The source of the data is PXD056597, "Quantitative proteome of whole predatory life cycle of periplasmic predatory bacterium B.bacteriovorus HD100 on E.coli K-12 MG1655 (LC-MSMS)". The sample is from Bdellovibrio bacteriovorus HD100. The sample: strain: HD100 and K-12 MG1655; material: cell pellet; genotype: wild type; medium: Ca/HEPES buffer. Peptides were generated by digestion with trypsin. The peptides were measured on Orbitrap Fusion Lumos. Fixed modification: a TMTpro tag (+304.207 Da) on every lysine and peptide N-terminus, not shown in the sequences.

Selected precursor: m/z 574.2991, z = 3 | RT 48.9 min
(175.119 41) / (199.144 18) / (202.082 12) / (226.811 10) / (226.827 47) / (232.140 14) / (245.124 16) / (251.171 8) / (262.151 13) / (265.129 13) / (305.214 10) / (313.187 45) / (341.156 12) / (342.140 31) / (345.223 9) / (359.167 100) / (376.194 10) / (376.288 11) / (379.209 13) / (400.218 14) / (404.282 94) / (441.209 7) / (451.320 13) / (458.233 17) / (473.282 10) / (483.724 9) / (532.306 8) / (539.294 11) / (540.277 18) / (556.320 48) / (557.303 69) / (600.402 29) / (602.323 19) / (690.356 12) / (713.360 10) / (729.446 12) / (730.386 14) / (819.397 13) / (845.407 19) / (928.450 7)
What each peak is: [(175.119, "y1"), (232.140, "y2"), (345.223, "y3"), (473.282, "y4"), (602.323, "y5"), (730.386, "y6"), (845.407, "y7"), (404.282, "b1"), (600.402, "b3"), (729.446, "b4"), (713.360, "y6-NH3"), (928.450, "y8-CH4SO"), (376.288, "a1"), (305.214, "cleaved tag")]
Peptide: VPVEM[Oxidation]DQEQIGR (99%)
Chemical formula: C66[13C]7H122N18[15N]2O25S; Theoretical neutral mass: 1719.8786 Da; Error: -1.8 ppm; Bond coverage: 10 of 11; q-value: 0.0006; Source protein: Magnesium transporter MgtE (mgtE, Q6MK67); Location: 195-206; Taxon: Bdellovibrio bacteriovorus; Order not shown by the fragments: P2-V3